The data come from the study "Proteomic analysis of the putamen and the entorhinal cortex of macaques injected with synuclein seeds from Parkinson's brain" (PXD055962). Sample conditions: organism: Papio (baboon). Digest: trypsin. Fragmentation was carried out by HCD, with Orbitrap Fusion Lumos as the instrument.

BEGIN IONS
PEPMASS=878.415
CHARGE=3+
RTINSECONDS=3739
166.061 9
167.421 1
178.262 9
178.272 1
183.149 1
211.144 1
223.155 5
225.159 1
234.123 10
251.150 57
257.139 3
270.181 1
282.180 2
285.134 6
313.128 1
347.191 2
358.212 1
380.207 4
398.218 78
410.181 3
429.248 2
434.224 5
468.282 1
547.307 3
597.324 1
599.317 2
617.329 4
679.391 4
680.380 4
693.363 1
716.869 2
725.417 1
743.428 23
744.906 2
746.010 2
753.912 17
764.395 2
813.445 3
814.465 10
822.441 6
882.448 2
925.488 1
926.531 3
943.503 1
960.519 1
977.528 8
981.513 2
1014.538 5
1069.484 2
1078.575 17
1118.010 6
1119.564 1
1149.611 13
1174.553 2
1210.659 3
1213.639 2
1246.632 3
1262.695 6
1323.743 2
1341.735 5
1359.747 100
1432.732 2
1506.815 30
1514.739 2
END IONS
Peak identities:
882.448 y7
981.513 y8
1246.632 y10
1432.732 y12
716.869 y12^2
1069.484 y18^2
1118.010 y19^2
270.181 b3
Suggested sequence: LGVEPSDDDC[Propionamide]VSVQHVC[Carbamidomethyl]TIVSFR
Reliability: 35%